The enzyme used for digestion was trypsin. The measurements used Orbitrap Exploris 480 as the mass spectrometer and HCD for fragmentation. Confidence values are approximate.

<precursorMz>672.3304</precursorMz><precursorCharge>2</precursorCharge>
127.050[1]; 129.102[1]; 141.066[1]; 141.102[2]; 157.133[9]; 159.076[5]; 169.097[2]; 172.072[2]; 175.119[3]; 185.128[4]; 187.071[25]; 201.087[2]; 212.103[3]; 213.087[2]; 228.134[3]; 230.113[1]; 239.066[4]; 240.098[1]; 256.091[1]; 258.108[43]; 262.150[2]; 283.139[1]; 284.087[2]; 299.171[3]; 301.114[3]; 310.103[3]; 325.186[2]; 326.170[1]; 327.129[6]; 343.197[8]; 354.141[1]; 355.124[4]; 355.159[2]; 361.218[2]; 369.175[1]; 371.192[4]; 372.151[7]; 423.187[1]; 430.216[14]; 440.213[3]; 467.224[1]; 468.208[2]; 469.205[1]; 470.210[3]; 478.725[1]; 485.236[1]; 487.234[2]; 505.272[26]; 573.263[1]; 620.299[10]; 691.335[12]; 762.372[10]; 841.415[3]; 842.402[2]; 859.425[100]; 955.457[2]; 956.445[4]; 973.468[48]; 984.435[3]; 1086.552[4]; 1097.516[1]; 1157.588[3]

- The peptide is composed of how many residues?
  14 residues long.

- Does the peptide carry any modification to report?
  Yes, specifically deamidation on N9.

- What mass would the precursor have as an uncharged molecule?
  From (m/z − 1.00728) × 2 we get 1342.646 Da.

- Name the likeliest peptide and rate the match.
  GEAINPAAN(+0.98)GSVSR (confidence 0.99)

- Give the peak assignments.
  141.102: internal PA-CO; 157.133: internal AI-CO; 159.076: a(2); 169.097: internal PA; 175.119: y(1); 185.128: internal AI; 187.071: b(2); 201.087: internal EA; 212.103: internal NP; 228.134: internal IN; 230.113: a(3); 240.098: b(3)-H2O; 258.108: b(3); 262.150: y(2); 283.139: internal NPA; 299.171: internal AIN; 325.186: internal INP; 343.197: a(4); 355.159: internal PAAN(+0.98); 361.218: y(3); 371.192: b(4); 430.216: y(9)++; 467.224: b(5)-H2O; 468.208: b(5)-NH3; 478.725: y(10)-NH3++; 485.236: b(5); 487.234: y(10)++; 505.272: y(5); 620.299: y(6); 691.335: y(7); 762.372: y(8); 841.415: y(9)-H2O; 842.402: y(9)-NH3; 859.425: y(9); 955.457: y(10)-H2O; 956.445: y(10)-NH3; 973.468: y(10); 1086.552: y(11); 1157.588: y(12)